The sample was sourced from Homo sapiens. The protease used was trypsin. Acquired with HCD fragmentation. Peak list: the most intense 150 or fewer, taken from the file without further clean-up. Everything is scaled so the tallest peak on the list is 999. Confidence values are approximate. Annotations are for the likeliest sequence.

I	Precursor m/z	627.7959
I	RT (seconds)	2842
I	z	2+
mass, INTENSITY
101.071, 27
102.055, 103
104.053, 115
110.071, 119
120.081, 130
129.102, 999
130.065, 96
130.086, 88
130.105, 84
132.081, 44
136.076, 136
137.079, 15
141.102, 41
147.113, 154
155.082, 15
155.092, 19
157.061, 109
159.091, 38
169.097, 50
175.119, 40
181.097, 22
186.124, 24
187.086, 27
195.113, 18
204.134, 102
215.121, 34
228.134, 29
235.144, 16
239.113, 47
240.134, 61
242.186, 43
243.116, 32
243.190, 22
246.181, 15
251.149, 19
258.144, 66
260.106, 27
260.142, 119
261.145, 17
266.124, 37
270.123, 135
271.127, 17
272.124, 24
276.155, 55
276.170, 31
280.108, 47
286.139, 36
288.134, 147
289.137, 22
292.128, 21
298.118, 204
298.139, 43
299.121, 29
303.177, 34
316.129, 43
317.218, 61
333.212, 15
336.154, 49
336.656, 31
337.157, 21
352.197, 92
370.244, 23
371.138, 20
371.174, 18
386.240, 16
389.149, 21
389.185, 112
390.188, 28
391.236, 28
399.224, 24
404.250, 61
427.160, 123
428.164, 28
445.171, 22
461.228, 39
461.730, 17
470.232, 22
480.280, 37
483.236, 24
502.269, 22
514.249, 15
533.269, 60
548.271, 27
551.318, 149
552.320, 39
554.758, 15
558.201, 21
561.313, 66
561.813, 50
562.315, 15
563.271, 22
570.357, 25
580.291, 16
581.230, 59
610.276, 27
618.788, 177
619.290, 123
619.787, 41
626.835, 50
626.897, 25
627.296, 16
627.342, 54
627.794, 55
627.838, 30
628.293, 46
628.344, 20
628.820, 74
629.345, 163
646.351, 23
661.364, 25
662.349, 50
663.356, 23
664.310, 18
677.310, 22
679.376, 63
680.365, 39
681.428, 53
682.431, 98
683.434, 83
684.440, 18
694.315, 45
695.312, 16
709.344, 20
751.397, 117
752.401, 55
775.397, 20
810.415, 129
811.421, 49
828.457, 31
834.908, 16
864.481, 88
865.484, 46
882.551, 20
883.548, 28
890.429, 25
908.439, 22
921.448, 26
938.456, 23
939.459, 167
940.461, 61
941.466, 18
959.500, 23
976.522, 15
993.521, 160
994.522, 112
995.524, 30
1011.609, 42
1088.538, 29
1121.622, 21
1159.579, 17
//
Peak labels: y(1) at 147.113; y(2) at 276.155; y(3) at 404.250; y(4) at 551.318; y(5) at 679.376; y(6) at 810.415; y(7) at 939.459; y(7)²⁺ at 470.232; y(8)²⁺ at 563.271; b(2) at 316.129; b(3) at 445.171; y(1)-H2O at 129.102; y(1)-NH3 at 130.086; y(2)-H2O at 258.144; y(3)-H2O at 386.240; y(5)-H2O at 661.364; y(5)-NH3 at 662.349; y(7)-H2O at 921.448; y(7)-H2O²⁺ at 461.228; y(8)-NH3²⁺ at 554.758; b(2)-H2O at 298.118; b(3)-H2O at 427.160; b(4)-H2O at 558.201; a(1) at 102.055; a(2) at 288.134; precursor-H2O²⁺ at 618.788; precursor²⁺ at 627.794; int(EMQ-H2O) at 371.138; int(EMQ) at 389.149; int(QFKE) at 533.269; Imm-Q at 101.071; Imm-M at 104.053; Imm-F at 120.081; Imm-W at 159.091; y(1)-H2O iso1 at 130.105; a(2) iso1 at 289.137; b(2)-H2O iso1 at 299.121; b(3)-H2O iso1 at 428.164; y(7)-H2O²⁺ iso1 at 461.730; y(4) iso1 at 552.320; precursor-H2O²⁺ iso1 at 619.290; precursor-H2O²⁺ iso2 at 619.787; precursor²⁺ iso1 at 628.293; y(5)-NH3 iso1 at 663.356; y(6) iso1 at 811.421; y(7) iso1 at 940.461; y(7) iso2 at 941.466
First choice: EWEMQFKEK
Reliability: 0.99
PTMs: none
Explained intensity: 47%
Cleavages seen: 8 of 8
From protein: Membrane-associated progesterone receptor component 2 (PGRMC2, O15173)
Location: 185-193
Taxon: Homo sapiens
Neutral mass: 1253.577 Da
Stretches of unproven order: none